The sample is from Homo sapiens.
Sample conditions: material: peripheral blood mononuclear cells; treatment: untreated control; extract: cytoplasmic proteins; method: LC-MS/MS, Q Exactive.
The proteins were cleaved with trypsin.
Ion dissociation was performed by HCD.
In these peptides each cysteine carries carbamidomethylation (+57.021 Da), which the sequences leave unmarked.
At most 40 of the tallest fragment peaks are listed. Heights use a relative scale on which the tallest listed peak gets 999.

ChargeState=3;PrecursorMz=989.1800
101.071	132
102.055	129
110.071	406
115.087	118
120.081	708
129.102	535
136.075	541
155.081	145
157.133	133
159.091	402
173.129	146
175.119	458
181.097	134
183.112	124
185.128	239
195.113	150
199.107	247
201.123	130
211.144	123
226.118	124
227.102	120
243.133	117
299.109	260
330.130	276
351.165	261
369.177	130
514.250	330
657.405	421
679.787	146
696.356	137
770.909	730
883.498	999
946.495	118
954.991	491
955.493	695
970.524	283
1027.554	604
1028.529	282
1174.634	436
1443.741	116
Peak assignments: 175.119 = y1 +R, 657.405 = y7, 883.498 = y9 +PE, 970.524 = y10 +S, 1027.554 = y11 +G, 1174.634 = y12 +F, 1443.741 = y15 +PTA, 770.909 = y16²⁺ +P, 954.991 = y20²⁺, 185.128 = b2 +AL, 514.250 = b5 +EEA, 955.493 = b9, 696.356 = b7-H2O, 157.133 = a2, 173.129 = LS-CO internal, 181.097 = TP-H2O internal, 183.112 = LS-H2O internal, 195.113 = PP internal, 199.107 = TP internal, 201.123 = LS internal, 227.102 = PE internal, 243.133 = LE internal, 330.130 = EEA internal, 369.177 = PPSS internal, 101.071 = imm Q, 102.055 = imm E, 120.081 = imm F
Sequence: ALEEALSIQTPPSSPPTAFGSPEGAGALLR picked at isotope +1 (80%); else ALEEALSIQ[+0.9840]TPPSSPPTAFGSPEGAGALLR (10%)
Protein's organism: Homo sapiens
Measured neutral mass: 2964.518 Da (M+1 peak)